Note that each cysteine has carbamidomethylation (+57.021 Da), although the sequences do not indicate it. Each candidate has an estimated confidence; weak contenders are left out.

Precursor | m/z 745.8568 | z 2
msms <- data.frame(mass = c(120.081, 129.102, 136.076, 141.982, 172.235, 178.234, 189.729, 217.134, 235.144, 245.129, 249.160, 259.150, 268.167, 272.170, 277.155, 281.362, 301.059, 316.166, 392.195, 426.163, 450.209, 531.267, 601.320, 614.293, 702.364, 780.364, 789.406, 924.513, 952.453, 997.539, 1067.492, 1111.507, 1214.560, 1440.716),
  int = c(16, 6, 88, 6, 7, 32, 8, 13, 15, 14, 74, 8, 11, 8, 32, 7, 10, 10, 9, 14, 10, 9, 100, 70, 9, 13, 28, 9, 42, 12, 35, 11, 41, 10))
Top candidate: IYFDYSTPLDEK
Assignment confidence: very strong, 99%
Modified residues: none; Explained intensity: 54%; Bonds covered: 5 of 11; Source protein: Zinc finger protein 58-like (LOC113508976, A0A7E5X5H2); Protein positions: 119-130; Taxon: Trichoplusia ni; Precursor neutral mass: 1489.699 Da; Order taken from the database: I1-Y2, D4-Y5, P8-K12
Assignments: [(120.081, "imm. F"), (129.102, "y1-H2O"), (136.076, "imm. Y"), (249.160, "a2"), (277.155, "b2"), (601.320, "y5"), (702.364, "y6"), (789.406, "y7"), (1067.492, "y9"), (1214.560, "y10")]

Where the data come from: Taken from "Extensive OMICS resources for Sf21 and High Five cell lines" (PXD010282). Species in the dataset: Spodoptera frugiperda and Trichoplusia ni. Recorded for this sample: strain: High Five; material: cells; extract: tryptic peptides, high pH reversed-phase prefractionated; method: MaxQuant Andromeda peak list, HCD FTMS. Digestion of the proteins employed trypsin. Charge deconvolution was applied to those fragments whose charge was readable.